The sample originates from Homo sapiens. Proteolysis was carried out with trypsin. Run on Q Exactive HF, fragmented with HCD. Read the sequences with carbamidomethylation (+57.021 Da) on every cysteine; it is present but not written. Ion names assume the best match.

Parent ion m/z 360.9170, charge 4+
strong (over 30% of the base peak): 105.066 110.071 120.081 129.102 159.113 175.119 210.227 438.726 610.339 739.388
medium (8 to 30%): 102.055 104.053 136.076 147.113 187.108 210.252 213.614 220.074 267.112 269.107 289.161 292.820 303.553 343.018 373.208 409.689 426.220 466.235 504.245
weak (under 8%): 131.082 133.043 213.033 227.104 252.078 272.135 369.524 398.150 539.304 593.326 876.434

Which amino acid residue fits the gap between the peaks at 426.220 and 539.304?
Delta = 113.084; match: leucine or isoleucine (L/I) (residue mass 113.084).

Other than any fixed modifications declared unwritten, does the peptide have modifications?
No, there is none to report.

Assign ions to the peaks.
  102.055 immonium E
  104.053 immonium M
  110.071 immonium H
  133.043 immonium C(cam)
  159.113 int(SV-CO)
  175.119 y1
  187.108 int(SV)
  213.614 y3++
  220.074 a2
  269.107 int(MH)
  272.135 y2-NH3
  289.161 y2
  292.820 y7+++
  369.524 y9+++
  398.150 int(MHE)
  426.220 y3
  438.726 y7++
  504.245 y8++
  539.304 y4
  610.339 y5
  739.388 y6
  876.434 y7

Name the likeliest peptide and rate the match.
SCSVMHEALHNR, confident, 99%

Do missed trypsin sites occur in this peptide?
No missed cleavages.

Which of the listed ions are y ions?
y1, y2, y3, y4, y5, y6, y7, y8 and y9.